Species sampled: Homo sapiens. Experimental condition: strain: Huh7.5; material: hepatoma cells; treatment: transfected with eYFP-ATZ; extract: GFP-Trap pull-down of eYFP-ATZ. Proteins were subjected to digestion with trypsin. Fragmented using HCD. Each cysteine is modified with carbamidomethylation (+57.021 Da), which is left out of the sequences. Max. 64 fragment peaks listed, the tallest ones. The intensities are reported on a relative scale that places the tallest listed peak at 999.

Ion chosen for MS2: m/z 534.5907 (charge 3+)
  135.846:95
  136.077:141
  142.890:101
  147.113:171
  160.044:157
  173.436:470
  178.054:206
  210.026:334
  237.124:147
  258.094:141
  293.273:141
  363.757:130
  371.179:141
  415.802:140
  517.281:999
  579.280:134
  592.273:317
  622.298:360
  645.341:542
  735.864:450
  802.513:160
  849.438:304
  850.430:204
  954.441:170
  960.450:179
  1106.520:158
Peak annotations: 147.113: y1 +K; 517.281: y4 +PCL; 645.341: y6 +GA; 849.438: y8 +GF; 1106.520: y10 +EQ; 622.298: y11 2+ +H; 735.864: y14 2+ +GLG
Peptide candidates:
1. MGLGHEQGFGAPCLK (0.99)
Calculated monoisotopic mass: 1600.7490 Da | Mass error: +0.8 ppm | Share of listed intensity explained: 46% | Bonds covered: 7 of 14 | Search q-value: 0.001 | Protein: Testin (TES, Q9UGI8) | Protein's organism: Homo sapiens | Order not fixed by the main ion series: G2-G4, E6-Q7, G8-F9, G10-A11, P12-L14